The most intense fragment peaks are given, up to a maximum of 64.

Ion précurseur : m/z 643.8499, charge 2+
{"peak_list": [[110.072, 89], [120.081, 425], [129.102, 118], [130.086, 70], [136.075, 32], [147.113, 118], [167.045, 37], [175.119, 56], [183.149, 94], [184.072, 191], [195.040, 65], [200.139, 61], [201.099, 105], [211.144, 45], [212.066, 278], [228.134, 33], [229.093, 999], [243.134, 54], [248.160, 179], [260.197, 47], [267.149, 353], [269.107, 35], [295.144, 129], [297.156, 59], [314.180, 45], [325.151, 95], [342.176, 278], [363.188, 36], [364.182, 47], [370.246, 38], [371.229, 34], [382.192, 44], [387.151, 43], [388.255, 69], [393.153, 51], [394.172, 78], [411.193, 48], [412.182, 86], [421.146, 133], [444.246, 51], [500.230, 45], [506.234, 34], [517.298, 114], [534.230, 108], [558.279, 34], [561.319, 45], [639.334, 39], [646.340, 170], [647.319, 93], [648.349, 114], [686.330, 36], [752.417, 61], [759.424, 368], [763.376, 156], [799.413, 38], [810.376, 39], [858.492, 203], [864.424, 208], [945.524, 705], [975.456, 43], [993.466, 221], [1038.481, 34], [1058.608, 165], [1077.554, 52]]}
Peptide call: NNISVLEEQLK, probability 0.99
Mods: none
Formula: C55H95N15O20
Theoretical neutral mass: 1285.6878 Da
Matched intensity: 54%
Cleavages seen: 9 of 10
Measured neutral mass: 1285.685 Da
Stretches of unproven order: none
Annotated peaks: {"y1 +K": 147.113, "y2 +L": 260.197, "y3 +Q": 388.255, "y4 +E": 517.298, "y5 +E": 646.340, "y6 +L": 759.424, "y7 +V": 858.492, "y8 +S": 945.524, "y9 +I": 1058.608, "b2 +NN": 229.093, "b3 +I": 342.176, "y1-H2O": 129.102, "y1-NH3": 130.086, "y3-H2O": 370.246, "y3-NH3": 371.229, "b2-NH3": 212.066, "b3-NH3": 325.151, "b4-NH3": 412.182, "a2": 201.099, "a3": 314.180, "int(NI-CO)": 200.139, "int(NI)": 228.134, "int(LE)": 243.134, "int(EEQ)": 387.151}

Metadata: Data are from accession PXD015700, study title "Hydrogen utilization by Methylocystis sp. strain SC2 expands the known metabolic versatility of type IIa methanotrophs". The sample was sourced from Methylocystis hydrogenophila. Experimental condition: strain: SC2; material: cells. The digest was prepared with trypsin. MS/MS acquired on Q Exactive.